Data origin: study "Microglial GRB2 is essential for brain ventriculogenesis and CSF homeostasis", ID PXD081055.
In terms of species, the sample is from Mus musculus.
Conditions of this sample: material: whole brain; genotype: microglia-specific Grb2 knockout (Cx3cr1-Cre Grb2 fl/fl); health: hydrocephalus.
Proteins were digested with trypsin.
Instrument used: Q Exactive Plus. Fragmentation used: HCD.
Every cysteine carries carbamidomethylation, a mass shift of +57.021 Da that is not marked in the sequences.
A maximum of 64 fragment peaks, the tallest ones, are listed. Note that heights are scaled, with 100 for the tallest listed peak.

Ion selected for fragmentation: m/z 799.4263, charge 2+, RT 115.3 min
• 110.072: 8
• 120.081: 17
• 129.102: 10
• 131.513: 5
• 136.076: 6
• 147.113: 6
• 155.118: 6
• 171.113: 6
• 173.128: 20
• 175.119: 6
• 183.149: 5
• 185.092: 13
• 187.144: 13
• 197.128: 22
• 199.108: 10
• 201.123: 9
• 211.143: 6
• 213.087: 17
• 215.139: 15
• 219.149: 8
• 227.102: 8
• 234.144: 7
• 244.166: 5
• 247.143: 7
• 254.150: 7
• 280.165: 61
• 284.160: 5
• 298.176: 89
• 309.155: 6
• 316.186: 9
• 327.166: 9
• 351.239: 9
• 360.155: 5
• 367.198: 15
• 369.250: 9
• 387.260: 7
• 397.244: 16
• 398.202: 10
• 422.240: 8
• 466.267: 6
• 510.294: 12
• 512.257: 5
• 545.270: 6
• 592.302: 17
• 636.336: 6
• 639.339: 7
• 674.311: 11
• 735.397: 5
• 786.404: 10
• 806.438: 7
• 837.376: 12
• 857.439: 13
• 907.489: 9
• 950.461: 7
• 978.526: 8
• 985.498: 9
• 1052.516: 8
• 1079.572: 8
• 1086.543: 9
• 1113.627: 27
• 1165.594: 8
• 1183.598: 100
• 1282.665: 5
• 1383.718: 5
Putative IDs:
#1 LTTVPTQAFEYLSK: 0.99
PTMs: none
Calculated mass: 1596.8399 Da
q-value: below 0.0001
Protein: Leucine-rich repeat-containing protein 4B (Lrrc4b, P0C192)
Protein positions: 148-161
Species: Mus musculus
Observed mass: 1596.838 Da
Order taken from the database: L1-T2, Y11-L12
Assigned peaks: [(147.113, "y1"), (234.144, "y2"), (510.294, "y4"), (639.339, "y5"), (786.404, "y6"), (857.439, "y7"), (985.498, "y8"), (1086.543, "y9"), (1183.598, "y10"), (592.302, "y10 2+"), (1282.665, "y11"), (1383.718, "y12"), (215.139, "b2"), (316.186, "b3"), (129.102, "y1-H2O"), (1165.594, "y10-H2O"), (197.128, "b2-H2O"), (298.176, "b3-H2O"), (397.244, "b4-H2O"), (187.144, "a2"), (171.113, "internal PT-CO"), (173.128, "internal TV-CO"), (199.108, "internal PT"), (201.123, "internal TV"), (309.155, "internal PTQ-H2O"), (327.166, "internal PTQ"), (398.202, "internal PTQA"), (545.270, "internal PTQAF"), (674.311, "internal PTQAFE"), (120.081, "Imm-F"), (136.076, "Imm-Y")]